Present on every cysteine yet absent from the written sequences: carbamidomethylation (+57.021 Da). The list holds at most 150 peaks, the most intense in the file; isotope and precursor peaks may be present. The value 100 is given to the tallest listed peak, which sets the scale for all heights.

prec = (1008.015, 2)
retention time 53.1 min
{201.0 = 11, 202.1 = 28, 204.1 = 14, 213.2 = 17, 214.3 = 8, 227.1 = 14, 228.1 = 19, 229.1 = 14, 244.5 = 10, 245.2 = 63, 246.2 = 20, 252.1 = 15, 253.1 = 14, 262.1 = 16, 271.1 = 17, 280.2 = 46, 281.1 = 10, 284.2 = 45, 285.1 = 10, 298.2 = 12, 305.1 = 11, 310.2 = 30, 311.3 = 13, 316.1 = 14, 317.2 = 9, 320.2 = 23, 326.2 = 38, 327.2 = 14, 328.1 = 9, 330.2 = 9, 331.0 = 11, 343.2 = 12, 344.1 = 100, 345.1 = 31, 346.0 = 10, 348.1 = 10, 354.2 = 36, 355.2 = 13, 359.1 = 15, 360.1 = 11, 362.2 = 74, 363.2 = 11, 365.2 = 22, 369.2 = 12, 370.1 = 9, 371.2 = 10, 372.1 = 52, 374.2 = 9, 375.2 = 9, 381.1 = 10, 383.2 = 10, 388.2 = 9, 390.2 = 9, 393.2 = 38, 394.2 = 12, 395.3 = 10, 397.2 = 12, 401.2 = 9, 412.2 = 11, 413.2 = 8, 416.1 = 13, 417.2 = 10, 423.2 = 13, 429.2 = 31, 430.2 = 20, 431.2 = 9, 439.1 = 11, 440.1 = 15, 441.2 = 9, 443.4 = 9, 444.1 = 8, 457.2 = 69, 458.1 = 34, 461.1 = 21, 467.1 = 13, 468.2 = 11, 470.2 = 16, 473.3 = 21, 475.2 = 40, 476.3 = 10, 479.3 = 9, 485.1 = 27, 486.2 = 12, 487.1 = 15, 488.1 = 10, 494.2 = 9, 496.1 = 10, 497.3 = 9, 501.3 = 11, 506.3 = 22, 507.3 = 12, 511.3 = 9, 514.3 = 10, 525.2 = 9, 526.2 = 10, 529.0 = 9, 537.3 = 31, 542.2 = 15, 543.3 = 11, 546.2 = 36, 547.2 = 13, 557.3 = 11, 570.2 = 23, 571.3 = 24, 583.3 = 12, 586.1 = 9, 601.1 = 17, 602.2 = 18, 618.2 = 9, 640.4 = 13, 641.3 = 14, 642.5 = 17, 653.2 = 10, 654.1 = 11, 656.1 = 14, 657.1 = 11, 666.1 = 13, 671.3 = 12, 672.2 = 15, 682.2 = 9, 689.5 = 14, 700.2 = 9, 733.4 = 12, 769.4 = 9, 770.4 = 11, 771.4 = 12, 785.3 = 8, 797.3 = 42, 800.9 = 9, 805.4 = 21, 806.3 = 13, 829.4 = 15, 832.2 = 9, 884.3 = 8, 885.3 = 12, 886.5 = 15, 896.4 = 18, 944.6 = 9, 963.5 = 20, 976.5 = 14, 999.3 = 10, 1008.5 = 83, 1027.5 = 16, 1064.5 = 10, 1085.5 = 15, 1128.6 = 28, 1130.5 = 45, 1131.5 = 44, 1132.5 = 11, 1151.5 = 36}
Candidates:
  M[Oxidation]PVLIAEDPLDCVAIGTGK, 0.99
Mods: oxidation on M1
Calculated mass: 2014.0115 Da
Explained intensity: 24%
Cleavages seen: 13 of 18
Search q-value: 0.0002
From protein: Cell shape-determining protein MreB (mreB, Q01465)
Species: Bacillus subtilis
Neutral mass: 2014.015 Da
Order taken from the database: M1-P2, P9-D11, C12-V13, G18-K19
Annotation: y2 = 204.1 | b2-H2O = 227.1 | b2 = 245.2 | y3 = 305.1 | a3 = 316.1 | b3 = 344.1 | y4 = 362.2 | y4 13C = 363.2 | a4 = 429.2 | b4 = 457.2 | y5 = 475.2 | y5 13C = 476.3 | y6 = 546.2 | y6 13C = 547.2 | b5 = 570.2 | b6 = 641.3 | b7 = 770.4 | y8 = 805.4 | y8 13C = 806.3 | b8 = 885.3 | y11 = 1130.5

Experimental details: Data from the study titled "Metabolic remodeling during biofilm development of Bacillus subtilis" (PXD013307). The sample was prepared from Bacillus subtilis subsp. subtilis NCIB 3610 = ATCC 6051 = DSM 10. The protease here was trypsin. The peptide ions were fragmented by HCD. The fragment scans are low resolution (about ±0.5 m/z).